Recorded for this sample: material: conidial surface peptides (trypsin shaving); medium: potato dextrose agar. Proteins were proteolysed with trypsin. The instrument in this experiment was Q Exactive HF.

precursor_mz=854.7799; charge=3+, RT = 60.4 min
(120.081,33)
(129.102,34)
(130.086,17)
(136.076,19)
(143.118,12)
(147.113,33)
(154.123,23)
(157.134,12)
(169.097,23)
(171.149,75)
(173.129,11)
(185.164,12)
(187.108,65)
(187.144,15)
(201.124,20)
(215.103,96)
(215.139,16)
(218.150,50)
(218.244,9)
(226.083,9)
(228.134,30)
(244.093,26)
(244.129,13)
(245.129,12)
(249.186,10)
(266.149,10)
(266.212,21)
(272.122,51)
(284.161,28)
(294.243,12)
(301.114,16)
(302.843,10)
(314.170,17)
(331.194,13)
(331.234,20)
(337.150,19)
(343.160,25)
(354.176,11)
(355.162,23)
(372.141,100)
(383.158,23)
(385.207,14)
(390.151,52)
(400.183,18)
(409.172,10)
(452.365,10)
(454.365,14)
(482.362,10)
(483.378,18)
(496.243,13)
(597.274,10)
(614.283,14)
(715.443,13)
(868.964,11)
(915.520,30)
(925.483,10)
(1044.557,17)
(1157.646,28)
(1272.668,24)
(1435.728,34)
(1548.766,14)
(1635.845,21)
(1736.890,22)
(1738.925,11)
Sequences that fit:
1) VDVQDGVITSLYDLEAEREVIAK - confident, 99%
Elemental formula: C112H184N28O40
Matched intensity: 48%
Backbone bonds with an ion: 15 of 22
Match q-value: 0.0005
Residues the ladder does not order: V1-D2, Q4-G6, S10-L11, A16-E17, R18-V20
Fragment assignments:
129.102	y1-18
130.086	y1-17
136.076	immonium Y
147.113	y1
187.108	a2
201.124	y2-17
215.103	b2
218.150	y2
272.122	DGV internal
301.114	QDG internal
314.170	b3
331.234	y3
343.160	DVQ internal
385.207	DGVI internal
400.183	VQDG internal
614.283	b6
715.443	y6
868.964	y15^2
915.520	y8
925.483	y16^2
1044.557	y9
1157.646	y10
1272.668	y11
1435.728	y12
1635.845	y14
1736.890	y15